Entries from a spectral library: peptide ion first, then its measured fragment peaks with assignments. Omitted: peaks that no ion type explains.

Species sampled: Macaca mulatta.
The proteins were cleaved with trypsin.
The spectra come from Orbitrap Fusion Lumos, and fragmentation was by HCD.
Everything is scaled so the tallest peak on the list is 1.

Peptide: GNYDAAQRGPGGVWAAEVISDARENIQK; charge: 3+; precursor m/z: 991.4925
159.092 0.44 imm(W)
172.072 0.12 b2
229.119 0.12 internal-EV
257.161 0.20 y2-H2O
258.147 0.23 y2-NH3
275.173 0.17 y2
329.159 0.12 internal-WAA
429.745 0.19 y7 2+
521.201 0.10 b5
587.318 0.10 y10 2+
622.294 0.12 b13 2+
715.338 0.19 b14 2+
750.857 0.21 b15 2+
751.359 0.29 b15 2+ isotope
772.403 0.10 y14 2+
786.376 0.24 b16 2+
850.896 0.22 b17 2+
858.479 0.49 y7
876.401 0.19 b8
933.425 0.17 b9
973.504 0.26 y8
985.817 0.22 precursor-NH3 3+
1043.514 0.11 y9-NH3
1060.540 0.97 y9
1087.501 0.11 b11
1156.596 0.18 y10-NH3
1173.625 1.00 y10
1215.584 0.24 a13
1243.584 0.66 b13
1255.669 0.11 y11-NH3
1262.147 0.14 y24 2+
1272.692 0.45 y11
1293.109 0.22 b25 2+
1349.653 0.27 b26 2+
1401.729 0.48 y12
1413.687 0.17 b27 2+
1472.762 0.51 y13
1500.697 0.16 b15
1543.807 0.31 y14
1571.746 0.11 b16
1700.767 0.20 b17
1729.907 0.10 y15
P(correct): 0.99